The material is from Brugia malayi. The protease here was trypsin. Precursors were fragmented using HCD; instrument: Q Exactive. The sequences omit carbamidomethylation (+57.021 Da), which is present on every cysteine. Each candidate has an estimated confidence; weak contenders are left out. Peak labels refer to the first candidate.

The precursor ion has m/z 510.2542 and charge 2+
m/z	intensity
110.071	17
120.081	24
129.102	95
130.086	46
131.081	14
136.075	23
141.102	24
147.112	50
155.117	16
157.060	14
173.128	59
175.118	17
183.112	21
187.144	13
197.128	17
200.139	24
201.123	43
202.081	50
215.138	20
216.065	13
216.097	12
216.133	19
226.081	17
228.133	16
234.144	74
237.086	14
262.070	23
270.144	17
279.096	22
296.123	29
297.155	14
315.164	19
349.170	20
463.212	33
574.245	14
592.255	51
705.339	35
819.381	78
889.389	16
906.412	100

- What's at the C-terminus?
  Lysine (K)

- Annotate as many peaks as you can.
  - 129.102: y1-H2O
- 130.086: y1-NH3
- 147.112: y1
- 173.128: a2
- 183.112: b2-H2O
- 200.139: internal NL-CO
- 201.123: b2
- 202.081: internal SN
- 216.133: y2-H2O
- 228.133: internal NL
- 234.144: y2
- 297.155: b3-H2O
- 315.164: b3
- 349.170: y3
- 463.212: y4
- 574.245: y5-H2O
- 592.255: y5
- 705.339: y6
- 819.381: y7
- 889.389: y8-NH3
- 906.412: y8

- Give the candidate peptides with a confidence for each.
  ISNLENDSK
Chance of being right: 99%
Not ruled out: nothing close